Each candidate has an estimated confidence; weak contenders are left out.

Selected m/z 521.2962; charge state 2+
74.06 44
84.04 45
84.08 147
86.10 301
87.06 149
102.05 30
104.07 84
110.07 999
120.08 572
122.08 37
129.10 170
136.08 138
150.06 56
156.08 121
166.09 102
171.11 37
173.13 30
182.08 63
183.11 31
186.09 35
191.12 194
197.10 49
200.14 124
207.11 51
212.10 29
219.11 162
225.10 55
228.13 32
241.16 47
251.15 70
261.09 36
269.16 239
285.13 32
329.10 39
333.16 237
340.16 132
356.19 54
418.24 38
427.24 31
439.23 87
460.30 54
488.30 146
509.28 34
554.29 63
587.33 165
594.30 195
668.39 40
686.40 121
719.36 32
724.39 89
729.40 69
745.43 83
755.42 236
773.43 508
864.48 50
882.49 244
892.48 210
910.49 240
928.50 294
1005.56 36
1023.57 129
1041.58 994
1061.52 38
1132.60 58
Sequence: RAFLPTSHL (near certain, 99%)
Formula: C48H76N14O12; Precursor error: +1.1 ppm; Cleavages seen: 4 of 8; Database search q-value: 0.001; Source protein: Protein RRP5 homolog (PDCD11, Q14690); Location: 661-669; Organism: Homo sapiens; Observed mass: 1040.578 Da
Ion assignments: y2 (269.16); y3 (356.19); y5 (554.29); b4 (488.30); b6 (686.40); b7 (773.43); b8 (910.49); y2-H2O (251.15); y4-H2O (439.23); b6-H2O (668.39); b7-H2O (755.42); b8-H2O (892.48); a4 (460.30); a7 (745.43); a8 (882.49); parent (1041.58); internal AF-CO (191.12); internal SH-CO (197.10); internal AF (219.11); internal SH (225.10); imm. T (74.06); imm. L/I (86.10); imm. H (110.07); imm. F (120.08)

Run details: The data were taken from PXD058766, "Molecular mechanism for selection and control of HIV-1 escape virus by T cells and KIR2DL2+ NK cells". The study's record names Homo sapiens and Human immunodeficiency virus 1. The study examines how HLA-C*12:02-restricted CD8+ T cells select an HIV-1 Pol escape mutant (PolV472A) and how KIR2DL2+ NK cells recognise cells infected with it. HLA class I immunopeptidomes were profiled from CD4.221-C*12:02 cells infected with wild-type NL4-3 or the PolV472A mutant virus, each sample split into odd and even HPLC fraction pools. The sample: strain: CD4.221-C*12:02; material: B lymphoblastoid cells; treatment: HIV-1 NL4-3 infection; genotype: virus wild type; time: 3 days post infection; extract: HLA class I peptides (W6/32 immunoprecipitation); fraction: odd fraction pool. Data were acquired on peptides that had not been treated with a protease. Mass spectrometer: Q Exactive HF.